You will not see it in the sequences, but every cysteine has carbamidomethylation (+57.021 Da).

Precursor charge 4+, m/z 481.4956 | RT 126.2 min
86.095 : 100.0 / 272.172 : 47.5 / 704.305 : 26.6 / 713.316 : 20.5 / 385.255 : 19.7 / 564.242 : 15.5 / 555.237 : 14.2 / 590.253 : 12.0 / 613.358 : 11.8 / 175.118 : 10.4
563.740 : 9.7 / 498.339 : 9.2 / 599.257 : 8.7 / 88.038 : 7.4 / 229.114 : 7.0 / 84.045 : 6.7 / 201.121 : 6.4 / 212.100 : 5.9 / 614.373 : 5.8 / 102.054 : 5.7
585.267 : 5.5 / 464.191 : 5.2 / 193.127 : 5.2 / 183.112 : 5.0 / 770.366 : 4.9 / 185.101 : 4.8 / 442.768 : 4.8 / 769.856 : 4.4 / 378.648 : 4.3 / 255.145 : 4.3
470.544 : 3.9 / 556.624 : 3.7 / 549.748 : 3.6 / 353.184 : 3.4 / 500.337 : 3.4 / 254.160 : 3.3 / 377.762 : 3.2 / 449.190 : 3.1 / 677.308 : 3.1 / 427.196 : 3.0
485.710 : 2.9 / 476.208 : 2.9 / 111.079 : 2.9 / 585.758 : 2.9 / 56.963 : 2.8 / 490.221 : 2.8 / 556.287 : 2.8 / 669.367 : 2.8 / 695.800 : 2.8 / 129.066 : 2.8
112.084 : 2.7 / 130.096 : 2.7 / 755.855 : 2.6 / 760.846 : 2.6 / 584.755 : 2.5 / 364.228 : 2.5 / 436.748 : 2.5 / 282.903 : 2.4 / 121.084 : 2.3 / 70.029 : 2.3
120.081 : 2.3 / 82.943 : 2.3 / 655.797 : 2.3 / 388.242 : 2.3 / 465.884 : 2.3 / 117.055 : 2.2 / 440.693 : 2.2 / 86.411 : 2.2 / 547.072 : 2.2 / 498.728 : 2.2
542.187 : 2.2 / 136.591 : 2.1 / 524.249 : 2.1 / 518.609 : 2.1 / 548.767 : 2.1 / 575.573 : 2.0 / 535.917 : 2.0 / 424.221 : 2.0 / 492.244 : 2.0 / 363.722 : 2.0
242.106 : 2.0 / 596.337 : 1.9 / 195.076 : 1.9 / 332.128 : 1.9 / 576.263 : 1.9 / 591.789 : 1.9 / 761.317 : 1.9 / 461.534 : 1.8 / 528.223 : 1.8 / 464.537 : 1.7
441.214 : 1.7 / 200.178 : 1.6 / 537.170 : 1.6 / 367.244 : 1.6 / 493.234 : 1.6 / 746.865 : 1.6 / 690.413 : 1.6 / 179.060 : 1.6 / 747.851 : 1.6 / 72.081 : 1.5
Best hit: EQLAVEAFAEALDIIPR with a calcium ion in place of two protons (+37.947 Da) (unlocalised)
ID confidence: 40%
Neutral mass: 1921.953 Da
Assigned peaks: 86.095 is imm. L/I; 272.172 is y2; 385.255 is y3; 613.358 is y5; 175.118 is y1; 498.339 is y4; 88.038 is imm. D; 84.045 is imm. E-H2O; 102.054 is a1; 255.145 is y2-NH3; 353.184 is b3-H2O; 254.160 is y2-H2O; 120.081 is imm. F; 136.591 is y2^2; 424.221 is b4-H2O; 363.722 is y6^2; 596.337 is y5-NH3; 591.789 is y10^2; 367.244 is y3-H2O; 72.081 is imm. V

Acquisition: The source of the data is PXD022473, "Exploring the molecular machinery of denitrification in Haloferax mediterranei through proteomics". The biological source of the sample is Haloferax mediterranei ATCC 33500. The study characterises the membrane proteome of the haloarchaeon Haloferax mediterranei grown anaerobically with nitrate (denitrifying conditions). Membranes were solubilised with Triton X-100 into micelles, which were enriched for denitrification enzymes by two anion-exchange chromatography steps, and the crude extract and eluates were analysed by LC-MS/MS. Experimental condition: strain: R-4 (ATCC 33500); material: membrane fraction (detergent micelles); genotype: wild type; treatment: anaerobic with 50 mM nitrate (denitrifying); time: 6 days anaerobic incubation; medium: 20% salt water with 0.5% yeast extract; extract: Triton X-100 solubilised membrane proteins; method: reversed-phase peptide LC, positive ESI QTOF, Auto MS/MS. Proteins were digested with trypsin. Fragment ions were generated by CID.